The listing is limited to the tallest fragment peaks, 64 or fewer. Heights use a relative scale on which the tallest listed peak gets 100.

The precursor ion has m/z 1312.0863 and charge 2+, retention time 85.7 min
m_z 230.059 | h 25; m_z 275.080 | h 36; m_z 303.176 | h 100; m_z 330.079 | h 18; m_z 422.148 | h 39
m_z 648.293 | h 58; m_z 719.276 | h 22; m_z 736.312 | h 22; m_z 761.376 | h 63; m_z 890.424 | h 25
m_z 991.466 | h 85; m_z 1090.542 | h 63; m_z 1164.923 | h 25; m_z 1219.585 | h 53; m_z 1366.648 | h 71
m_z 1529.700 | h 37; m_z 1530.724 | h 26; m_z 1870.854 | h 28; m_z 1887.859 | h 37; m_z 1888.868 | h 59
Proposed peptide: C(cam)NFTNVQETYFEVTELTEDQR
How sure: 99%
Modified residues: carbamidomethylation on C1
Mass error: +1.4 ppm
Intensity explained: 86%
Backbone bonds with an ion: 12 of 20
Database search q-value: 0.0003
Protein's organism: Mus musculus
Peaks accounted for: b2 at 275.080, y2 at 303.176, b3 at 422.148, y5 at 648.293, b6-NH3 at 719.276, b6 at 736.312, y6 at 761.376, y7 at 890.424, y8 at 991.466, y9 at 1090.542, y10 at 1219.585, y11 at 1366.648, y12 at 1529.700, y15 at 1887.859, y15 M+1 at 1888.868

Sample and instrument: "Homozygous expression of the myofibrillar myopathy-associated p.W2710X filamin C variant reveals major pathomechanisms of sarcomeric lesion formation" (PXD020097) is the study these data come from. The sample originates from Mus musculus. The digesting enzyme was trypsin. Recorded on Q Exactive.